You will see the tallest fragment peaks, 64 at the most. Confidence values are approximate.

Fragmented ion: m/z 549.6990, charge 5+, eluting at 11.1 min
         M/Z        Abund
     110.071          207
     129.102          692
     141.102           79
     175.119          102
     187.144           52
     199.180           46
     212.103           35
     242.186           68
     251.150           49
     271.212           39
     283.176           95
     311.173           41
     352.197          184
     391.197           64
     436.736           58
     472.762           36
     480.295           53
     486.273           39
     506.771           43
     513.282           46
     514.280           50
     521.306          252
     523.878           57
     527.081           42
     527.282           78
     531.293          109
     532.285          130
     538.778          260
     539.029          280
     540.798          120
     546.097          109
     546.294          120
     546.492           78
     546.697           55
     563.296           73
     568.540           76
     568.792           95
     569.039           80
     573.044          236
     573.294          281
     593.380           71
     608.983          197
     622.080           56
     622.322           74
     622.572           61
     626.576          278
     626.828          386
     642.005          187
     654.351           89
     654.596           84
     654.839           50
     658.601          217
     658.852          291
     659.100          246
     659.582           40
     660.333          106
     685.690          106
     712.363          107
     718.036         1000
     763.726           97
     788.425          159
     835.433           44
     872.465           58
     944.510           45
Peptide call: LKTLHPMVHGGLLHRRDNEEHVR
Confidence: 90%
Modifications: none | Molecular formula: C118H194N42O32S | Precursor error: +0.8 ppm | Backbone bonds with an ion: 9 of 22 | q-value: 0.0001 | From protein: Bifunctional purine biosynthesis protein PurH (purH, B2URE6) | Residues: 64-86 | Measured neutral mass: 2743.459 Da
Fragment assignments: 110.071 = imm. H; 175.119 = y1; 242.186 = b2; 352.197 = int. TLH; 480.295 = int. KTLH; 527.081 = y22(5+); 527.282 = y22(5+) 13C; 546.097 = prec-H2O(5+); 546.294 = prec-NH3(5+); 546.492 = prec-NH3(5+) 13C; 546.697 = prec-NH3(5+) 13C2; 563.296 = y14(3+); 593.380 = b5; 608.983 = y15(3+); 642.005 = y16(3+); 685.690 = y17(3+); 718.036 = y18(3+); 763.726 = y19(3+); 835.433 = y14-H2O(2+)

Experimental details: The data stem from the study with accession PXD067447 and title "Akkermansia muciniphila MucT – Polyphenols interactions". The sample under study is from Akkermansia muciniphila ATCC BAA-835. The digest was prepared with trypsin. The measurements used Orbitrap Exploris 480 as the mass spectrometer and HCD for fragmentation.